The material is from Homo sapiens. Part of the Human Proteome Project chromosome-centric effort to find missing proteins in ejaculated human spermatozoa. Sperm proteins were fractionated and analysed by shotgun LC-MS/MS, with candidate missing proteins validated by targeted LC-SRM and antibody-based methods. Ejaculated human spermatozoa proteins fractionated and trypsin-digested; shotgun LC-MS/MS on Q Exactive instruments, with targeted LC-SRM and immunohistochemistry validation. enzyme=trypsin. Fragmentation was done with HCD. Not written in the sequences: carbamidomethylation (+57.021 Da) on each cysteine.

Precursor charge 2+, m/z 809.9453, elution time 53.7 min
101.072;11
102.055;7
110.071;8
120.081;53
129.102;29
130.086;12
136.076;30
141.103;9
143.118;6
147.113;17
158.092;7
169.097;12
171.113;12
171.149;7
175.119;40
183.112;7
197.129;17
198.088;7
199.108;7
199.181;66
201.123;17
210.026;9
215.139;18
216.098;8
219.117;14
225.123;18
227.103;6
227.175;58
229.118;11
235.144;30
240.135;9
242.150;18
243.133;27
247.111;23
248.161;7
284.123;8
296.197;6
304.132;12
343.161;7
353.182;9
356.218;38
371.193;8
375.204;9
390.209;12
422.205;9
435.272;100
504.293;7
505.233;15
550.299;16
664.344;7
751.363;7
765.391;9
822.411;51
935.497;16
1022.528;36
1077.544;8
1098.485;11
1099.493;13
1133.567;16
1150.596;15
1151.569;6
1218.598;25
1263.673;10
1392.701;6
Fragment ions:
175.119  y1
435.272  y3
550.299  y4
664.344  y5
765.391  y6
822.411  y7
935.497  y8
1022.528  y9
1150.596  y10
1263.673  y11
227.175  b2
356.218  b3
158.092  y1-NH3
1133.567  y10-NH3
199.181  a2
143.118  int(IG-CO)
171.113  int(IG)
183.112  int(SI-H2O)
198.088  int(QS-H2O)
201.123  int(SI)
215.139  int(LE-CO)
216.098  int(QS)
225.123  int(LE-H2O)
242.150  int(LQ)
243.133  int(LE)
353.182  int(ELQ-H2O)
371.193  int(ELQ)
101.072  imm. Q
102.055  imm. E
120.081  imm. F
Ranking:
#1 LLELQSIGTNN[Deamidated]FLR, probability 0.99
Monoisotopic mass: 1617.8726 Da
Mass error: +2.1 ppm
Backbone bonds with an ion: 11 of 13
Protein's organism: Homo sapiens
Measured neutral mass: 1617.876 Da